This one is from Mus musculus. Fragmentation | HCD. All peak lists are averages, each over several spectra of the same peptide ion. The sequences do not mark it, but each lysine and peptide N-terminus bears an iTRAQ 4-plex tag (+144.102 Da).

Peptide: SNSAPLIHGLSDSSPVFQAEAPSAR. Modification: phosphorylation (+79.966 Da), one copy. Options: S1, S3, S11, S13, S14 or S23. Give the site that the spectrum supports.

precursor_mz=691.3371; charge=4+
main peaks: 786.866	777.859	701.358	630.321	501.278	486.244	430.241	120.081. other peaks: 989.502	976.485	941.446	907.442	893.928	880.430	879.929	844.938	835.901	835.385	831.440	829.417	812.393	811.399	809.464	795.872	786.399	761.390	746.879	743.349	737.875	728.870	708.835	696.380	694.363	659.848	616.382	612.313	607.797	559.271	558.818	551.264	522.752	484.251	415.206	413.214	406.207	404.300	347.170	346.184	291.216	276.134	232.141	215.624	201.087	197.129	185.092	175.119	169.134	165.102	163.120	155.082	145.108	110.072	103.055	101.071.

Checked against b1 at 232.141 and b2 at 346.184: S3 fits, no fit for S1. S3, not S11, is consistent with b8²⁺ at 522.752, b9²⁺ at 551.264 and b7 at 907.442. The assignment to S3 agrees with b9²⁺ at 551.264, b12²⁺ at 708.835 and b7 at 907.442, while the assignment to S13 does not. It sits on S3: SNS(ph)APLIHGLSDSSPVFQAEAPSAR.

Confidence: 98%
Assigned peaks: {"120.081": "Imm-F", "701.358": "y7", "501.278": "y5", "630.321": "y6", "430.241": "y4", "486.244": "b4-H3PO4", "786.866": "b14-H2O²⁺", "829.417": "y8", "276.134": "int. FQ", "976.485": "y9", "169.134": "int. PV-CO", "110.072": "Imm-H", "413.214": "y4-NH3", "708.835": "b12²⁺", "175.119": "y1", "812.393": "y8-NH3", "659.848": "b12-H3PO4²⁺", "809.464": "b7-H3PO4", "795.872": "b14²⁺", "844.938": "b16-H3PO4²⁺", "893.928": "b16²⁺", "197.129": "int. PV", "743.349": "b13-H2O²⁺", "551.264": "b9²⁺", "696.380": "b6-H3PO4", "406.207": "y8-H2O²⁺", "746.879": "b14-H3PO4²⁺", "907.442": "b7", "101.071": "Imm-Q", "232.141": "b1", "612.313": "y6-H2O", "201.087": "int. AE", "835.901": "b15-H2O²⁺+i", "215.624": "y4²⁺", "145.108": "intact tag", "522.752": "b8²⁺", "347.170": "int. FQA", "558.818": "b10-H3PO4²⁺", "346.184": "b2", "835.385": "b15-H2O²⁺", "484.251": "y5-NH3", "811.399": "y8-H2O", "185.092": "int. SP"}